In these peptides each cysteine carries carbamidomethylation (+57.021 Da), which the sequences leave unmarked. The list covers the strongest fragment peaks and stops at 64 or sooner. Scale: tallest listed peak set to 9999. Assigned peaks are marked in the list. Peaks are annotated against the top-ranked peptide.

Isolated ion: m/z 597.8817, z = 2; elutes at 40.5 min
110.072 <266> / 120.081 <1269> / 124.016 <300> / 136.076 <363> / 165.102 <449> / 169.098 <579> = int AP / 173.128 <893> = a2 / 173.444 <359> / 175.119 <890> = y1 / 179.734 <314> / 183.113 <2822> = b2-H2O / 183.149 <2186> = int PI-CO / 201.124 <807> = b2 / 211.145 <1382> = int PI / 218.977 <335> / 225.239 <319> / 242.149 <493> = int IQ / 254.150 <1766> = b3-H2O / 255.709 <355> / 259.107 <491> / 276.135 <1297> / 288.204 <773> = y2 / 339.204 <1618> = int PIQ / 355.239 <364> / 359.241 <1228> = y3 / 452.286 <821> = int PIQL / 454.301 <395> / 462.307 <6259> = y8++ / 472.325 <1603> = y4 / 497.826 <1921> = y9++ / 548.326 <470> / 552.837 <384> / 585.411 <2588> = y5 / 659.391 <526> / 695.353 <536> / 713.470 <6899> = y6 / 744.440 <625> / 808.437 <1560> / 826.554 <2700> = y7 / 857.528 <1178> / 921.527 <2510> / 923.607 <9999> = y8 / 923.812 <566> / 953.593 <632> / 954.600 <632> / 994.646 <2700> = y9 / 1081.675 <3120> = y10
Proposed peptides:
#1 ISAPIQLIAIR | high
Formula: C55H99N15O14; Explained intensity: 77%; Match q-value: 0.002; From protein: Electron transfer flavoprotein subunit alpha (etfA, A0A0D8FSW0); Position in protein: 143-153; Protein's organism: Ferrimicrobium acidiphilum; Measured neutral mass: 1193.749 Da; Order taken from the database: none

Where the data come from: The sample was taken from Ferrimicrobium acidiphilum DSM 19497. Recorded for this sample: strain: DSM 19497; material: cells. Protease for the digest: trypsin. Setup: Orbitrap Fusion, HCD.